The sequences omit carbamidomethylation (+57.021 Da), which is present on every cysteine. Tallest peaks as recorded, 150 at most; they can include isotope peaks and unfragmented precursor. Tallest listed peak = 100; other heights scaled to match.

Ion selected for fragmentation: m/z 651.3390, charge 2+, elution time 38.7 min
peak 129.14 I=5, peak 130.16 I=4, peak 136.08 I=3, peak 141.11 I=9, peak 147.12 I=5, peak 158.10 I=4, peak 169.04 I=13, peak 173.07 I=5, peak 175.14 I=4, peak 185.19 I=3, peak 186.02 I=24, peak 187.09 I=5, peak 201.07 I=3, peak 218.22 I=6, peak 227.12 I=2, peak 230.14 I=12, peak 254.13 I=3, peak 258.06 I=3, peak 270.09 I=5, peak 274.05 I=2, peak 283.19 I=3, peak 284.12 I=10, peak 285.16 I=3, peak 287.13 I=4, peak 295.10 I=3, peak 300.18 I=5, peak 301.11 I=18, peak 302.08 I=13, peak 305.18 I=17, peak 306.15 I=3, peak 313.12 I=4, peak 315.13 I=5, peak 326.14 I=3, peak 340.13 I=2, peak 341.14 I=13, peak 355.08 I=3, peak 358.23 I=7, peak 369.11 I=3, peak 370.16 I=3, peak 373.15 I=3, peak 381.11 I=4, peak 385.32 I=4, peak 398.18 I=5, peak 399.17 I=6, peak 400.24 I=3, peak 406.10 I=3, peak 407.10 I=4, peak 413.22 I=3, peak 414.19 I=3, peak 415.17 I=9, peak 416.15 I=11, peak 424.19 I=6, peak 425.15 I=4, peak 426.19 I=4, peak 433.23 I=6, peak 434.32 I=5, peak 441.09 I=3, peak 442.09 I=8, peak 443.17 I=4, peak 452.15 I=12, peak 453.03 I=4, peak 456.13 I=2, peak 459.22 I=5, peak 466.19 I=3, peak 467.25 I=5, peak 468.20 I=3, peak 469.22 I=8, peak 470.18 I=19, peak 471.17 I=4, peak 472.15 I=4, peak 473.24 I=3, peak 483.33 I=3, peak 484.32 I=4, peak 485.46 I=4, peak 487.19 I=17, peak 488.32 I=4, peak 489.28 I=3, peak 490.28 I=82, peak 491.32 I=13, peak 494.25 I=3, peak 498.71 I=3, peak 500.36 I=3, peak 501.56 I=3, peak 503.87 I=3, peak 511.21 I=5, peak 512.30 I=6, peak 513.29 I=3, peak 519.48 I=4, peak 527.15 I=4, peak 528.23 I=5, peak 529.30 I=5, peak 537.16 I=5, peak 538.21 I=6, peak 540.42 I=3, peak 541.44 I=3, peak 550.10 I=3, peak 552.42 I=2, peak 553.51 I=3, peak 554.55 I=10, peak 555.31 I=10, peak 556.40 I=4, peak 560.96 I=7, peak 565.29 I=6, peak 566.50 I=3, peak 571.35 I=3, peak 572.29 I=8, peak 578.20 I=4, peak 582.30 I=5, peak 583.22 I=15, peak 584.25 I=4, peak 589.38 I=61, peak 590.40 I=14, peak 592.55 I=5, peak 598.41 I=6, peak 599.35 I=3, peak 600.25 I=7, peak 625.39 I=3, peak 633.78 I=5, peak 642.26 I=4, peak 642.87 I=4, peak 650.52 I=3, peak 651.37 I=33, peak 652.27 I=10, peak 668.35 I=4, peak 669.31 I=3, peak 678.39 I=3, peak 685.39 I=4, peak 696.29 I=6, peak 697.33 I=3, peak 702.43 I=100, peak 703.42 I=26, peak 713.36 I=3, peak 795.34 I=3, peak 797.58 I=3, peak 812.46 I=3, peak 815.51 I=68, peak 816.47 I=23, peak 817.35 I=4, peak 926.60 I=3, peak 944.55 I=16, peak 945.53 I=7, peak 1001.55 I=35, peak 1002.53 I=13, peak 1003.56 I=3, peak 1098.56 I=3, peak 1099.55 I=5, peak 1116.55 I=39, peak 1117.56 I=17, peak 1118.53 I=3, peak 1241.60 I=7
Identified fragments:
ion	m/z
y(1)-18	129.14
y(1)	147.12
a(2)	158.10
b(2)-17	169.04
b(2)	186.02
y(2)	218.22
b(3)-18	283.19
b(3)-17	284.12
y(3)-18	287.13
b(3)	301.11
y(3)	305.18
b(4)-18	340.13
b(4)-17	341.14
b(4)	358.23
y(4)-18	415.17
y(4)-17	416.15
y(4)	433.23
a(5)	459.22
b(5)-18	469.22
b(5)-17	470.18
b(5)-17 M+1	471.17
b(5)	487.19
b(5) M+1	488.32
y(5)	490.28
y(5) M+1	491.32
y(6)-18	571.35
y(6)-17 or a(6)	572.29
b(6)-18	582.30
b(6)-17	583.22
b(6)-17 M+1	584.25
y(6)	589.38
y(6) M+1	590.40
b(6)	600.25
b(7)-17	696.29
b(7)-17 M+1	697.33
y(7)	702.43
y(7) M+1	703.42
b(7)	713.36
b(8)	812.46
y(8)	815.51
y(8) M+1	816.47
y(9)	944.55
y(9) M+1	945.53
y(10)	1001.55
y(10) M+1	1002.53
y(11)-18	1098.56
y(11)-17	1099.55
y(11)	1116.55
y(11) M+1	1117.56
First choice: ANDGEILVGQSAK
Reliability: 99%
Close rivals: none found
Molecular formula: C54H92N16O21 | Calculated monoisotopic mass: 1300.6623 Da | Cleavages seen: 11 of 12 | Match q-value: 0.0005 | Termini: one end was not made by the enzyme | Stretches of unproven order: A1-N2

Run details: Digested with trypsin. Acquisition: HCD on Orbitrap Fusion. The fragment scans are low resolution (about ±0.5 m/z).